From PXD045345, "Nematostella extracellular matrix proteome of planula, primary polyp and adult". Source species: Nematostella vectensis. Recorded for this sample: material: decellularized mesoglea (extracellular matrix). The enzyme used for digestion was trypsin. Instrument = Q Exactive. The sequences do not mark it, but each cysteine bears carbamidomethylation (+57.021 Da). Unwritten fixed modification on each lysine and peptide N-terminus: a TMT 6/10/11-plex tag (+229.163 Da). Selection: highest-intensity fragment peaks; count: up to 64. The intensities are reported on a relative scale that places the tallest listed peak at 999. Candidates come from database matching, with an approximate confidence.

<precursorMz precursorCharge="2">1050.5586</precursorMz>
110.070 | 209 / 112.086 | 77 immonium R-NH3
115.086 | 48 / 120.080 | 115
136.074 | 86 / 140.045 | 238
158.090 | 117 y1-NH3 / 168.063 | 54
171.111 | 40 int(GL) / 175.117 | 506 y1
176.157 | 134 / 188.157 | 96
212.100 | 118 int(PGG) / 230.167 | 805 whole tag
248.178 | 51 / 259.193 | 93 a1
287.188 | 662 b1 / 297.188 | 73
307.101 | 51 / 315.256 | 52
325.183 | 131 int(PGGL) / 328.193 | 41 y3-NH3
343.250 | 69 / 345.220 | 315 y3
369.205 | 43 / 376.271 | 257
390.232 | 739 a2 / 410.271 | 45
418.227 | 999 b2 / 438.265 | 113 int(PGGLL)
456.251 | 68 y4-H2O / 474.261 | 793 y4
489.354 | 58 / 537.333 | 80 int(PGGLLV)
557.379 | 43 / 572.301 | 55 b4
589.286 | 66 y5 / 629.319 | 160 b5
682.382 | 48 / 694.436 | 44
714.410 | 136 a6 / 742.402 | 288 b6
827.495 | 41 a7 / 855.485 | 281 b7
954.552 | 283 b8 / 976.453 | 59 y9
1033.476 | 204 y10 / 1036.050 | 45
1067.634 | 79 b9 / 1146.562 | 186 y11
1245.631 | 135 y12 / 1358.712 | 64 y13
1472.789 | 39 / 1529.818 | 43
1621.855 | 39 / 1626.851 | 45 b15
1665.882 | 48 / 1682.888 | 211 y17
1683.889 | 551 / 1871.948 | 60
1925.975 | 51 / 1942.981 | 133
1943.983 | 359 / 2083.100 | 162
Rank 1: GMPGGLLVLGSSNVDEGLR
Reliability: 0.90
Modified residues: only the fixed ones
Formula: C87[13C]4H155N24[15N]O29S
Calculated mass: 2099.1248 Da
Explained intensity: 70%
Cleavages seen: 13 of 18
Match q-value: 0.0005
Neutral mass: 2099.103 Da
Order taken from the database: P3-G4, S11-V14, G17-L18